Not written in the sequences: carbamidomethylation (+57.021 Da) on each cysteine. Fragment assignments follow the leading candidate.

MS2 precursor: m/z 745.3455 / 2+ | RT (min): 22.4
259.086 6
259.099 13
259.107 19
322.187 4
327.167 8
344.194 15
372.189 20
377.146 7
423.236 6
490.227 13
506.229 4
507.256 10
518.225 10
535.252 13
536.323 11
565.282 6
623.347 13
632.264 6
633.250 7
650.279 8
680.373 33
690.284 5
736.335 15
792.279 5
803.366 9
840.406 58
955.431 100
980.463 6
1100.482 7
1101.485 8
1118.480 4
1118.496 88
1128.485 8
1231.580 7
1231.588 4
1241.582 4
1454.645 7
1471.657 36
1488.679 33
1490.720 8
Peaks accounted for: 322.187 y2 +FR, 423.236 y3 +T, 536.323 y4 +L, 623.347 y5 +S, 680.373 y6 +G, 840.406 y7 +C, 955.431 y8 +D, 1118.496 y9 +Y, 1231.580 y10 +L, 259.107 b3 +SGN, 372.189 b4 +L, 535.252 b5 +Y, 650.279 b6 +D, 1100.482 y9-H2O, 518.225 b5-NH3, 632.264 b6-H2O, 633.250 b6-NH3, 344.194 a4, 507.256 a5, 736.335 prec-H2O 2+, 506.229 internal NLYD, 1101.485 y9-H2O M+1
First choice: SGNLYDCGSLTFR (prob. 99%)
Chemical formula: C63H96N18O22S
Precursor error: +6.5 ppm
Intensity explained: 72%
Backbone bonds with an ion: 9 of 12
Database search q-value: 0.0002
Residues the ladder does not order: S1-N3, F12-R13

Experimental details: Protease for the digest: trypsin. Tandem mass spectra were obtained on timsTOF Pro.